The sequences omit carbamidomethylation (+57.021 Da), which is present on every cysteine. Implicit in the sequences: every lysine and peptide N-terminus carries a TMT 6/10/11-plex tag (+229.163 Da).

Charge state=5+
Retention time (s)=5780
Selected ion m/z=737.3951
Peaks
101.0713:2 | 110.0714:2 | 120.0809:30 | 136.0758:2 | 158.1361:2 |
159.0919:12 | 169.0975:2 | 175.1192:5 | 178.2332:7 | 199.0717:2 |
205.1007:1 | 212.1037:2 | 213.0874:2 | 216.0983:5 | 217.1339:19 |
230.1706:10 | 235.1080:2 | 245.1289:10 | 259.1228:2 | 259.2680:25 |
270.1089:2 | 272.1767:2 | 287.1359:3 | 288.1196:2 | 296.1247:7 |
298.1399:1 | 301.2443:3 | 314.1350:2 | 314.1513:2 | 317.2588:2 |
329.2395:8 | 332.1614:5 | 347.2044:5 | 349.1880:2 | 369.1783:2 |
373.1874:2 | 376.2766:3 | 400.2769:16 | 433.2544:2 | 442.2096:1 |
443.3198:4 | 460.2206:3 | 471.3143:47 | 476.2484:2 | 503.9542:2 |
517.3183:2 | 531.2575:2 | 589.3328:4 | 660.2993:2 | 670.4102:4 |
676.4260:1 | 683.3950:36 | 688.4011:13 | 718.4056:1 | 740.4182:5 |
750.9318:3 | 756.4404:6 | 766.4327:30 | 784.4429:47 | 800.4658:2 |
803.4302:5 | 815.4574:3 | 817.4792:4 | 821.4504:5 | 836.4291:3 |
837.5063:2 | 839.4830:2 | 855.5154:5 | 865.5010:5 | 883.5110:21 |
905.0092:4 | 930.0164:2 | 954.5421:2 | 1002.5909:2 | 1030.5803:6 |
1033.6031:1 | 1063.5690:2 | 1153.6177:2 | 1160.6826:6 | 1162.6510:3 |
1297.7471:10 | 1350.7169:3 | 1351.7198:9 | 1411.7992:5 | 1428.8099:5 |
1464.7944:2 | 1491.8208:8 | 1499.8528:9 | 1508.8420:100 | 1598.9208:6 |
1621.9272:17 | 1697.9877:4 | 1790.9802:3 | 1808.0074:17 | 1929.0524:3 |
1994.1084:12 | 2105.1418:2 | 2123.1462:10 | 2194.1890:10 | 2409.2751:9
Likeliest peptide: VAAPDTVFPFSQAESVWLPNHKDVLETAR (confident)
Chemical formula: C163[13C]8H262N40[15N]2O48
Calculated monoisotopic mass: 3681.9561 Da
Mass error: -4.6 ppm
Bond coverage: 23 of 28
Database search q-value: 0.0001
Protein match: Pyruvate dehydrogenase E1 component subunit beta (pdhB, P21882)
Position in protein: 292-320
Protein's organism: Bacillus subtilis
Residues the ladder does not order: P4-D5, P9-F10, S11-Q12, S15-V16, T27-A28
Annotation: y11 (1508.8420), b3 (471.3143), b6 (784.4429), b5 (683.3950), b6-H2O (766.4327), imm F (120.0809), b7 (883.5110), int FP-CO (217.1339), y12 (1621.9272), y13 (1808.0074), b2 (400.2769), y6 (688.4011), y15 (1994.1084), imm W (159.0919), int FP (245.1289), whole tag (230.1706), y17 (2194.1890), y16 (2123.1462), y9 (1297.7471), y19 (2409.2751), b1 (329.2395), y11-NH3 (1491.8208), int PDT-H2O (296.1247), b8 (1030.5803), y8 (1160.6826), int SQ (216.0983), y1 (175.1192), y10 (1411.7992), y3 (347.2044), int PNHKD (821.4504), b7-H2O (865.5010), a7 (855.5154), y7 (803.4302), int PFS (332.1614), a3 (443.3198), y5 (589.3328), int PFSQ (460.2206), a1 (301.2443), int SQA (287.1359), y13-NH3 (1790.9802), int PFSQA (531.2575), a8 (1002.5909), int PN (212.1037), int AES-H2O (270.1089), int SVW (373.1874), y16-H2O (2105.1418), int PD (213.0874), int AP (169.0975), int PFS-H2O (314.1513), int AES (288.1196), int PFSQAE (660.2993), y9^3 (433.2544), imm Q (101.0713), int PDT (314.1350), y4 (476.2484), imm H (110.0714), int FS (235.1080)

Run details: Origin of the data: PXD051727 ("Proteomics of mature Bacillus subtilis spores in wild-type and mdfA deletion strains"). The sample comes from Bacillus subtilis PY79. Conditions of this sample: strain: PY79; material: mature spores; extract: high pH reversed-phase peptide fraction; fraction: 6. Cleavage enzyme: trypsin. Analysis was carried out on Orbitrap Fusion.